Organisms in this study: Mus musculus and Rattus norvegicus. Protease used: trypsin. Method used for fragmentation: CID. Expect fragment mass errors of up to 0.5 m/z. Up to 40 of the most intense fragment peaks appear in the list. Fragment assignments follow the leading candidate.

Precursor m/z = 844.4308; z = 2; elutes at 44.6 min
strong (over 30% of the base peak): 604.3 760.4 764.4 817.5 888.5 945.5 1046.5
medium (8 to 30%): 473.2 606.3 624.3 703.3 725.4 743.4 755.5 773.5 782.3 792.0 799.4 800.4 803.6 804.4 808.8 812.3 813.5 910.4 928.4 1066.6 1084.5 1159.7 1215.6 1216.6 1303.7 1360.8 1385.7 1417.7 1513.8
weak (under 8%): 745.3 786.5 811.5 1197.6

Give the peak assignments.
473.2  y_4
604.3  y_5 +M
703.3  y_6 +V
760.4  y_7 +G
888.5  y_9 +GA
945.5  y_10 +G
1046.5  y_11 +T
1159.7  y_12 +L
1216.6  y_13 +G
1303.7  y_14 +S
1360.8  y_15 +G
1417.7  y_16 +G
773.5  y_17^2 +Q
808.8  y_18^2 +A
800.4  b_10
928.4  b_12 +GA
1084.5  b_14 +GV
1215.6  b_15 +M
1385.7  b_17 +GI
1513.8  b_18 +Q
813.5  y_8-H2O
764.4  y_17-H2O^2
624.3  b_8-H2O
725.4  b_9-H2O
782.3  b_10-H2O
910.4  b_12-H2O
1066.6  b_14-H2O
1197.6  b_15-H2O
743.4  b_9 or y_7-NH3

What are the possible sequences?
AAQGGSGLTGGAGVMGIQR 99%

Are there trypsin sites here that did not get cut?
The peptide contains none.

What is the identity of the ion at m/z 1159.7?
That's y_12 at m/z 1159.7, in other words the last 12 residues (LTGGAGVMGIQR), charge 1+.

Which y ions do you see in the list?
y4, y5, y6, y7, y9, y10, y11, y12, y13, y14, y15, y16, y17 and y18.